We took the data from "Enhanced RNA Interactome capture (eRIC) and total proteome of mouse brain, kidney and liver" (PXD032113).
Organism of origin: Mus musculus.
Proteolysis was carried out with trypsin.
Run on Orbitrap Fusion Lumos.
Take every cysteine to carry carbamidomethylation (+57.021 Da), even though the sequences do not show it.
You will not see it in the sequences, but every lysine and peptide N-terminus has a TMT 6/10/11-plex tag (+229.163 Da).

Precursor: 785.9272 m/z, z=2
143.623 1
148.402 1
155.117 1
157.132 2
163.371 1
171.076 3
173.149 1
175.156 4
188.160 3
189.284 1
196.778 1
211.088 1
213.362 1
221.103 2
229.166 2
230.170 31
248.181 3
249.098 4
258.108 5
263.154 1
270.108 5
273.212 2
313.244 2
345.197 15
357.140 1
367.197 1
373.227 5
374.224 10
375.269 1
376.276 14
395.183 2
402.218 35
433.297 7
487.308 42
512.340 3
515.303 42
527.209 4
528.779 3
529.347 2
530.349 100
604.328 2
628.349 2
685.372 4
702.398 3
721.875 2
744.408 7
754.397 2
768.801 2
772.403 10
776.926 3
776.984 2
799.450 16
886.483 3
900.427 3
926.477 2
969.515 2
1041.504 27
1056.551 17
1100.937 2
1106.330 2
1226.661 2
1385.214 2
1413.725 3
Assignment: DGIP[+15.9949]GSPGDPGK (confidence 75%); else something unlisted (confidence 25%)
Matched peaks: 530.349 [y3] | 487.308 [a3] | 515.303 [b3] | 402.218 [b2] | 230.170 [intact tag] | 1041.504 [b9] | 1056.551 [y9] | 799.450 [y6] | 345.197 [b1] | 376.276 [y1] | 374.224 [a2] | 772.403 [b6] | 433.297 [y2] | 744.408 [a6] | 270.108 [int PGD] | 258.108 [int P[+15.9949]GS] | 685.372 [b5] | 527.209 [int P[+15.9949]GSPGD] | 886.483 [y7] | 702.398 [y5] | 776.926 [parent-H2O^2] | 171.076 [int P[+15.9949]G] | 512.340 [y3-H2O] | 528.779 [y9^2] | 1226.661 [y11] | 628.349 [b4] | 926.477 [b8] | 754.397 [b6-H2O] | 357.140 [int SPGD]